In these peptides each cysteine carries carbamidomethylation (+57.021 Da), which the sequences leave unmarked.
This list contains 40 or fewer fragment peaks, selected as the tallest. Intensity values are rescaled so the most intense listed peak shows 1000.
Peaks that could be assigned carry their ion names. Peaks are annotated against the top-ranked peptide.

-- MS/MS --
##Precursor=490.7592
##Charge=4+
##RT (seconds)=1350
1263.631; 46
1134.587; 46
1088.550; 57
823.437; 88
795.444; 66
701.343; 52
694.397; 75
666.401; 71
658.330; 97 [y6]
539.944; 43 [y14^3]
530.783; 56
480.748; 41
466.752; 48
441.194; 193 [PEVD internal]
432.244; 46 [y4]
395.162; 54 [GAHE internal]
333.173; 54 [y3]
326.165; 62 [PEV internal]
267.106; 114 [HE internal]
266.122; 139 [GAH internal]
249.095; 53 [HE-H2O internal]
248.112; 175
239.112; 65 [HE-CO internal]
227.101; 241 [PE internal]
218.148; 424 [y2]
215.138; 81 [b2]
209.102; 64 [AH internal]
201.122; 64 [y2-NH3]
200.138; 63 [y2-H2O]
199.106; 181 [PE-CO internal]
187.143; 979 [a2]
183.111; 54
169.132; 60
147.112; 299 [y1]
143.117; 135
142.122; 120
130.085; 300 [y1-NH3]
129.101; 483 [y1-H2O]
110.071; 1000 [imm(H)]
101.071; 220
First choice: TLGAHETSVRLHPEVDAK (90%)
Elemental formula: C84H138N26O28
Calculated monoisotopic mass: 1959.0174 Da
Precursor mass error: -4.9 ppm
Intensity explained: 78%
Cleavages seen: 7 of 17
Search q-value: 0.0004
From protein: Large ribosomal subunit protein bL9 (rplI, Q9X8U5)
Protein positions: 123-140
Measured neutral mass: 1959.008 Da
Order taken from the database: T1-L2, G3-A4, H5-H12, P13-E14

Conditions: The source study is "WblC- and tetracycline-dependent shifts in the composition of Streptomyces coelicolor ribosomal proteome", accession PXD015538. Sampled organism(s): Streptomyces coelicolor A3(2). The sample: strain: A3(2); material: 70S ribosome fraction; genotype: wblC deletion mutant; treatment: tetracycline; dose: 0.25 µg/ml; time: 2 h. Digestion enzyme: trypsin. Mass spectrometer Q Exactive, fragmentation HCD.